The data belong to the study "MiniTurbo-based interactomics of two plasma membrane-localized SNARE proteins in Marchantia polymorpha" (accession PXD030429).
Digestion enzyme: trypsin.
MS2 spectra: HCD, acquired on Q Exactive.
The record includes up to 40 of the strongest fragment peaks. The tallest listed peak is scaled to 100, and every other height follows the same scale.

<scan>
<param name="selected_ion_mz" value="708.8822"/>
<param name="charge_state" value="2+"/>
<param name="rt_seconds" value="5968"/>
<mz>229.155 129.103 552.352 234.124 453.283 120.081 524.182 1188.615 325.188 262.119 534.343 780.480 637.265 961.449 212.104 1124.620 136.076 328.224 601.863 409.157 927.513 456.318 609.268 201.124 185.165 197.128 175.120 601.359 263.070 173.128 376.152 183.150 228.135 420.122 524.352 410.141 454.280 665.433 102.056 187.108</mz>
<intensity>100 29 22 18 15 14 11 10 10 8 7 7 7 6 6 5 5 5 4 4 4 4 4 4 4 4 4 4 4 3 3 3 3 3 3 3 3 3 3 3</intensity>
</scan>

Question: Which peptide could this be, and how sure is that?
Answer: NFM[Oxidation]DLPNIKVPL
Match confidence: 99%

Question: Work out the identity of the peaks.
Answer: 120.081 Imm-F; 197.128 int VP; 212.104 int PN; 228.135 int NI; 229.155 y2; 234.124 a2; 262.119 b2; 263.070 int M[Oxidation]D; 325.188 int LPN; 328.224 y3; 376.152 int M[Oxidation]DL; 409.157 b3; 410.141 int FM[Oxidation]D; 453.283 int PNIK; 456.318 y4; 524.182 b4; 552.352 int PNIKV; 609.268 a5; 637.265 b5; 961.449 b8; 1124.620 b10-CH4SO; 1188.615 b10

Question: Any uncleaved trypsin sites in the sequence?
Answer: 1; cleavage was missed after K9.

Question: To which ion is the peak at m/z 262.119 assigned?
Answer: The signal at m/z 262.119 is annotated b2: the first 2 residues (NF), charge 1+.

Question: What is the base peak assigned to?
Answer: The ion y2 gives the peak at m/z 229.155; it corresponds to the last 2 residues (PL), charge 1+.